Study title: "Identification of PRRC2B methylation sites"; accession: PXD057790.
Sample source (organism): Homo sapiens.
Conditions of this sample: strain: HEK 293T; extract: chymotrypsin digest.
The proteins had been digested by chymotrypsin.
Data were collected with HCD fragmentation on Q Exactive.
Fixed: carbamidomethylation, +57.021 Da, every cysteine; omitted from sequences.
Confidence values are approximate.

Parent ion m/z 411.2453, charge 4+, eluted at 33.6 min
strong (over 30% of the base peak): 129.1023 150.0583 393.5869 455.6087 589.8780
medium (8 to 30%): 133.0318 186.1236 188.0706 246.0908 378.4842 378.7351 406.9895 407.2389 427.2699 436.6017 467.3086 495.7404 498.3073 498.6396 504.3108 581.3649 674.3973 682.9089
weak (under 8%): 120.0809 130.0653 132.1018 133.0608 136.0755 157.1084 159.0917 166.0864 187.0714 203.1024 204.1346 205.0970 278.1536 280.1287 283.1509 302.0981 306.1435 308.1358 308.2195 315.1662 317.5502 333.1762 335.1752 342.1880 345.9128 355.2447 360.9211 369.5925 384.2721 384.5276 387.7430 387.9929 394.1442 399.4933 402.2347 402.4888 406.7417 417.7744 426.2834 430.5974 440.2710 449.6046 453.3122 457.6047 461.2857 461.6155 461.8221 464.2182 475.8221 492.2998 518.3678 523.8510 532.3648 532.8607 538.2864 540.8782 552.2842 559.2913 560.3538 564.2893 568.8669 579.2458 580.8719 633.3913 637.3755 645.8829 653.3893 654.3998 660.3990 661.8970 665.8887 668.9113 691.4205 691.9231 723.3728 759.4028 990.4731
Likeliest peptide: RRLVRIGVLDEGKM
Match probability: 0.99
Modifications: none
Calculated monoisotopic mass: 1640.9508 Da
Error: +0.8 ppm
Share of listed intensity explained: 52%
Cleavages seen: 8 of 13
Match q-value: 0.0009
Species: Homo sapiens
Observed mass: 1640.952 Da
Cleavage: one end was not made by the enzyme
Residues the ladder does not order: L3-G7
Peak assignments: y1 at 150.06; b2++ at 157.11; internal GK at 186.12; internal EG at 187.07; y2 at 278.15; internal DEG at 302.10; internal EGK at 315.17; b8+++ at 317.55; y3 at 335.18; b9+++ at 355.24; b10+++ at 393.59; precursor-H2O++++ at 406.74; precursor-NH3++++ at 406.99; precursor-NH3++++ iso1 at 407.24; b7-NH3++ at 417.77; b7++ at 426.28; b11+++ at 436.60; b12+++ at 455.61; y4 at 464.22; b8-NH3++ at 467.31; b8++ at 475.82; b13+++ at 498.31; b13+++ iso1 at 498.64; b9-NH3++ at 523.85; b9++ at 532.36; y5 at 579.25; b10-H2O++ at 580.87; b10-NH3++ at 581.36; b10++ at 589.88; b11-NH3++ at 645.88; b11++ at 654.40; b12-NH3++ at 674.40; b12++ at 682.91